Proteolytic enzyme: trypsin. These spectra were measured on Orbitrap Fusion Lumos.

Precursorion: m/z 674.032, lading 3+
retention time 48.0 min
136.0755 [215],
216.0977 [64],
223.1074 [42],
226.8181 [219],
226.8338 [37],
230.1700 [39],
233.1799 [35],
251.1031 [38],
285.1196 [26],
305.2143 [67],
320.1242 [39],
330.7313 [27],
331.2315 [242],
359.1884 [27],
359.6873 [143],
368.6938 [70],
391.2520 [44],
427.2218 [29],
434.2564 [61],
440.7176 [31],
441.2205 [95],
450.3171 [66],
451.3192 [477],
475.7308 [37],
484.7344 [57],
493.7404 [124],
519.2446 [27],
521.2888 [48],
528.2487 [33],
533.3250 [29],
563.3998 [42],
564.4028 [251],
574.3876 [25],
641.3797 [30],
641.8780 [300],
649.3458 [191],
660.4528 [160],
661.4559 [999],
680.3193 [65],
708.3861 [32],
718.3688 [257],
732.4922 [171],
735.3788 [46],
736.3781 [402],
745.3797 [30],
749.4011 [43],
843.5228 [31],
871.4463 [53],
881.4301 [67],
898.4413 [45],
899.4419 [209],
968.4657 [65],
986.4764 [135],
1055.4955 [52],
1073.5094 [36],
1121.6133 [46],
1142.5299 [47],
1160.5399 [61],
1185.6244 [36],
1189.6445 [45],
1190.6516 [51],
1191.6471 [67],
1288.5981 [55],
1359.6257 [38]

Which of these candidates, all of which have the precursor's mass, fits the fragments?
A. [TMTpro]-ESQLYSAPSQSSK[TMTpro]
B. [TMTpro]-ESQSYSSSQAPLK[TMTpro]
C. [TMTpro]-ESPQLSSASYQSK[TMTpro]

The answer is B.

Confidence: 0.99
What each peak is: y3 at 661.4559; y1 at 451.3192; b4 at 736.3781; b4-H2O at 718.3688; y2 at 564.4028; y3^2 at 331.2315; imm. Y at 136.0755; b5 at 899.4419; b3 at 649.3458; y4 at 732.4922; b6 at 986.4764; b5-H2O at 881.4301; intact tag at 305.2143; b6-H2O at 968.4657; SQ internal at 216.0977; b1 at 434.2564; b8 at 1160.5399; b9 at 1288.5981; a5 at 871.4463; b7-H2O at 1055.4955; b2 at 521.2888; b8-H2O at 1142.5299; SY-CO internal at 223.1074; SY internal at 251.1031; b10 at 1359.6257; b7 at 1073.5094; a4 at 708.3861; y5-NH3 at 843.5228